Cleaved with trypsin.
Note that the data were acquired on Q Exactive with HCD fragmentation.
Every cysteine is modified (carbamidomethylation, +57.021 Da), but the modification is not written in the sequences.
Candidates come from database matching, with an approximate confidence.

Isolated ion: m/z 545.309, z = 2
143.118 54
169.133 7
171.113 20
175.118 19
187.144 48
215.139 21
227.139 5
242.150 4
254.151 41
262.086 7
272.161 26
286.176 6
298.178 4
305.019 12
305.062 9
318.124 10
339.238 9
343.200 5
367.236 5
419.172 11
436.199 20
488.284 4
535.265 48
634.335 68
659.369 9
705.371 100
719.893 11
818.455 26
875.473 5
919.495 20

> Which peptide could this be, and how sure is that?
GITLAVVTCR
Confidence: high

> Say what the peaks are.
143.118 is a2 | 171.113 is b2 | 175.118 is y1 | 187.144 is internal-IT-28 | 215.139 is internal-IT | 254.151 is b3-18 | 262.086 is internal-TC | 272.161 is b3 | 286.176 is internal-TLA | 318.124 is y2-17 | 367.236 is b4-18 | 419.172 is y3-17 | 436.199 is y3 | 535.265 is y4 | 634.335 is y5 | 705.371 is y6 | 818.455 is y7 | 919.495 is y8

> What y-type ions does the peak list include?
y1, y3, y4, y5, y6, y7 and y8.

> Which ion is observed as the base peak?
At m/z 705.371: y6, corresponding to the last 6 residues (AVVTCR), charge 1+.

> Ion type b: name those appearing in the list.
b2 and b3.

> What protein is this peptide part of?
WAP, Kazal, immunoglobulin, Kunitz and NTR domain-containing protein 2 (WFIKKN2, Q8TEU8, Homo sapiens), residues 167 to 176.